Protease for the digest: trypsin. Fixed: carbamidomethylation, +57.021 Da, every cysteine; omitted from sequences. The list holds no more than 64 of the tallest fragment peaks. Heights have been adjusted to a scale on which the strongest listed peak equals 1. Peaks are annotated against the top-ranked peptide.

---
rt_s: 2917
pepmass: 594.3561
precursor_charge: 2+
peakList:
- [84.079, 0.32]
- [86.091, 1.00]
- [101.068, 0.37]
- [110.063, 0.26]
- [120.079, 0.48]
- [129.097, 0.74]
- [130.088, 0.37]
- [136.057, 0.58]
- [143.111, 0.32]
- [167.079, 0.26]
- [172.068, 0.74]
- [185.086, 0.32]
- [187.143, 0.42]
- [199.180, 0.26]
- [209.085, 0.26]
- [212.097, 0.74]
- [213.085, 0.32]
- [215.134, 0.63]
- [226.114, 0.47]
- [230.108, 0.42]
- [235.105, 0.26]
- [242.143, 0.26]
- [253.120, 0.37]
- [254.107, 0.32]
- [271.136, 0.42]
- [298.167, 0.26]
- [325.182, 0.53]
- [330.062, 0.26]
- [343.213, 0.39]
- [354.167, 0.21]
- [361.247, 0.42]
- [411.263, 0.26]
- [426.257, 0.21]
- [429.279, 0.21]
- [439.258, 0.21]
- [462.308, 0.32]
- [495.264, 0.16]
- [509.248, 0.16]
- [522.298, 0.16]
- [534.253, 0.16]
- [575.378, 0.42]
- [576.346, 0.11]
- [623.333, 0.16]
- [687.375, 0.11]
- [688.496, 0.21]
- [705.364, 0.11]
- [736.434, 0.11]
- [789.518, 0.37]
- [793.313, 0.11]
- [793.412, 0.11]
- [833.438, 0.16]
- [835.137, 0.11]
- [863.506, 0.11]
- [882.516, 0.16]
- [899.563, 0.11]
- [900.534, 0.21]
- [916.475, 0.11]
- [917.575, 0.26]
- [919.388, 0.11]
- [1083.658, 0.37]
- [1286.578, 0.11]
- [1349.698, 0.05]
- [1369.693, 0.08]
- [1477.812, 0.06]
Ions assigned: y3 361.247, y4 462.308, y5 575.378, y7 789.518, y8 917.575, b2 172.068, b3 271.136, y1-NH3 130.088, y8-H2O 899.563, y8-NH3 900.534, b3-NH3 254.107, internal TLLT 429.279, imm K-NH3 84.079
ID: NGVQTLLTTLK
Chance of being right: 0.99
Chemical formula: C52H94N14O17
Mass error: +4.6 ppm
Share of listed intensity explained: 24%
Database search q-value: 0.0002
Observed mass: 1186.698 Da
Residues the ladder does not order: N1-G2, T5-L6, T9-K11